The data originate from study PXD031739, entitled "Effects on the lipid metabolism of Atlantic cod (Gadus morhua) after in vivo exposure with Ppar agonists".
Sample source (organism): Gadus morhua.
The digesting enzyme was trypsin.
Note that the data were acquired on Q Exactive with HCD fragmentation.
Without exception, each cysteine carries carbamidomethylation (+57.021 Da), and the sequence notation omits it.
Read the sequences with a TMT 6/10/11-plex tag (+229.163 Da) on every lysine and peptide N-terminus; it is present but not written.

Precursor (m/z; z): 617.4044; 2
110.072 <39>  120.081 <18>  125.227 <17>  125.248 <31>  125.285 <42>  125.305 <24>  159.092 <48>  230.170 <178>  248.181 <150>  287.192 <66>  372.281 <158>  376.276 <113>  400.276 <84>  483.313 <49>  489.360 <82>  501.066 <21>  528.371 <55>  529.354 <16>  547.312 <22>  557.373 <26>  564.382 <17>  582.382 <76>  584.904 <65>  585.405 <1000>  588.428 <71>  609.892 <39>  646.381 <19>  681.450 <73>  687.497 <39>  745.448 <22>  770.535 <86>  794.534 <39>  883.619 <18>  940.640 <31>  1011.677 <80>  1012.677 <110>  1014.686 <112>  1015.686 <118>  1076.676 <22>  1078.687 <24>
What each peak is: 376.276 -> y1; 489.360 -> y2; 588.428 -> y3; 687.497 -> y4; 287.192 -> b1; 400.276 -> b2; 547.312 -> b3; 646.381 -> b4; 745.448 -> b5; 770.535 -> y5-CH4SO; 883.619 -> y6-CH4SO; 483.313 -> b3-CH4SO; 582.382 -> b4-CH4SO; 681.450 -> b5-CH4SO; 794.534 -> b6-CH4SO; 372.281 -> a2; 585.405 -> prec-CH4SO++; 230.170 -> cleaved tag
Best hit: GIM[Oxidation]VVLK
Match confidence: confident
Mods: oxidation on M3 | Theoretical neutral mass: 1232.7932 Da | Precursor error: +0.8 ppm | Bond coverage: 6 of 6 | Taxon: Gadus morhua | Neutral mass: 1232.794 Da | Order not shown by the fragments: none